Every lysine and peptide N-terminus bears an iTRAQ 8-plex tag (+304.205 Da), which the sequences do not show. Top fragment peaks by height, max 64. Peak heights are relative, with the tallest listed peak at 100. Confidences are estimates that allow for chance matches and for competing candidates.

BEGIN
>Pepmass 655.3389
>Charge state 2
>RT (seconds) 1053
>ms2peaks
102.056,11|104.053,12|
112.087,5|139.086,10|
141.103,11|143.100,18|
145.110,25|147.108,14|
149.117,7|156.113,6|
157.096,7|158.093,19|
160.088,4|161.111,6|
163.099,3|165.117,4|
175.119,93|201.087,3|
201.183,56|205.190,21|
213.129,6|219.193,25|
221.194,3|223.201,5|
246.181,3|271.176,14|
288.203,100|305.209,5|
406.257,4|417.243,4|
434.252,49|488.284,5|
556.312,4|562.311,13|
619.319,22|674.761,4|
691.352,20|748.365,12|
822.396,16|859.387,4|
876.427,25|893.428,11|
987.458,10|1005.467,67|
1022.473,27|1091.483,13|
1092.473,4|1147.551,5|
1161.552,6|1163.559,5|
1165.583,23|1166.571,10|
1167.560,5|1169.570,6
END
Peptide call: EQEMAELR
Match confidence: high
Could also be: none
PTMs: only the fixed ones
Elemental formula: C47[13C]7H92N15[15N]O19S
Theoretical neutral mass: 1308.6651 Da
Explained intensity: 62%
Bonds covered: 7 of 7
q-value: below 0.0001
Species: Acanthochromis polyacanthus
Stretches of unproven order: none
Explained peaks: 102.056 imm. E; 104.053 imm. M; 112.087 imm. R-NH3; 158.093 y1-NH3; 175.119 y1; 201.087 int. AE; 271.176 y2-NH3; 288.203 y2; 305.209 tag ion; 406.257 a1; 417.243 y3; 434.252 b1; 488.284 y4; 562.311 b2; 619.319 y5; 691.352 b3; 748.365 y6; 822.396 b4; 859.387 y7-NH3; 876.427 y7; 893.428 b5; 1005.467 b6-NH3; 1022.473 b6

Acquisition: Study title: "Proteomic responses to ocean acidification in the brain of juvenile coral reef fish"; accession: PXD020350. The sample was prepared from Acanthochromis polyacanthus. Sample conditions: material: whole brain; time: juvenile, 5 weeks old; extract: protein, tryptic peptides, SCX fractionated; mixed channels: control and elevated CO2 (short-term, long-term, inter-generational) for sensitive and tolerant parental phenotypes. Cleaved with trypsin. Source instrument: Q Exactive HF.